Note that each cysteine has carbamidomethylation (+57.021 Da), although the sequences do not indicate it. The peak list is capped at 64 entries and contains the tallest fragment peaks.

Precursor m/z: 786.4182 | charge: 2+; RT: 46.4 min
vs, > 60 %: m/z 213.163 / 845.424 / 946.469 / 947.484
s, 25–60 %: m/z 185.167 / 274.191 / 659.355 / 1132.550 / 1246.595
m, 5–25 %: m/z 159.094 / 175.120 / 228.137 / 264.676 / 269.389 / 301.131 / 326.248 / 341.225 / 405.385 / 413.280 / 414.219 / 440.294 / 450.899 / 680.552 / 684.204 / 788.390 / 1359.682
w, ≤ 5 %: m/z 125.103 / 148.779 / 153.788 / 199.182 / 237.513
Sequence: VLINWTGEGVNDVR
Conf.: almost certain, 99%
Molecular formula: C69H110N20O22 | Calculated mass: 1570.8104 Da | Precursor mass error: +7.3 ppm | Share of listed intensity explained: 78% | Backbone bonds with an ion: 8 of 13 | From protein: Drebrin-like protein (DBNL, Q9UJU6) | Position in protein: 80-93
Fragment matches: y1 +R (175.12) | y2 +V (274.19) | y6 (659.36) | y8 +GE (845.42) | y9 +T (946.47) | y10 +W (1132.55) | y11 +N (1246.60) | y12 +I (1359.68) | b2 +VL (213.16) | b3 +I (326.25) | b4 +N (440.29) | a2 (185.17) | internal IN (228.14) | internal NW (301.13) | internal LIN (341.23) | internal INW (414.22) | imm W (159.09)

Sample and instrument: Species of origin: Homo sapiens. Ion dissociation was performed by HCD.